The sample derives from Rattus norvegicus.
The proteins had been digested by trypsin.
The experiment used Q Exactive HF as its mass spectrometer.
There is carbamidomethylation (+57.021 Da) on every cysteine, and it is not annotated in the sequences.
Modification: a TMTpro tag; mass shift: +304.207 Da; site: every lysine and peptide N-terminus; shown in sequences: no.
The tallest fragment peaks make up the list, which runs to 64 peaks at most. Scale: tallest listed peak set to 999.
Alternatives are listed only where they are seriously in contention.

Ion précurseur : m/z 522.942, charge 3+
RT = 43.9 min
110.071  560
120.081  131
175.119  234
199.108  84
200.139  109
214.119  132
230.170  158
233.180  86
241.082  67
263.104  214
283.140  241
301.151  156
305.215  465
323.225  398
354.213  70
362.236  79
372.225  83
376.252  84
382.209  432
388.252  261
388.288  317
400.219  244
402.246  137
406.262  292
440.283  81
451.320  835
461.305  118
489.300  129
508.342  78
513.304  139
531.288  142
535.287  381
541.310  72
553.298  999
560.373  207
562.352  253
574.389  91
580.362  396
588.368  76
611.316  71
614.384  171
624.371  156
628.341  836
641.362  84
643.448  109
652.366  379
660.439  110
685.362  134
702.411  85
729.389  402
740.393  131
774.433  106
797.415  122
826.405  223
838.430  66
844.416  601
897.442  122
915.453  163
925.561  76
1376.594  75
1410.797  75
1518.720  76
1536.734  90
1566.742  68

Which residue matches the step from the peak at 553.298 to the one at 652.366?
Taking the difference yields 99.068, in agreement with valine (V), residue mass 99.068.

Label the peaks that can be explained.
175.119: y1 +R | 402.246: y3 +NL | 531.288: y4 +E | 628.341: y5 +P | 729.389: y6 +T | 844.416: y7 +D | 915.453: y8 +A | 406.262: b1 +T | 553.298: b2 +M[+15.9949] | 652.366: b3 +V | 838.430: b5 +AD | 611.316: y5-17 | 826.405: y7-18 | 897.442: y8-18 | 489.300: b2-64 | 535.287: b2-18 | 588.368: b3-64 | 774.433: b5-64 | 624.371: a3 | 305.215: whole tag

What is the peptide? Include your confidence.
TM[+15.9949]VADTPENLR (confident, 99%)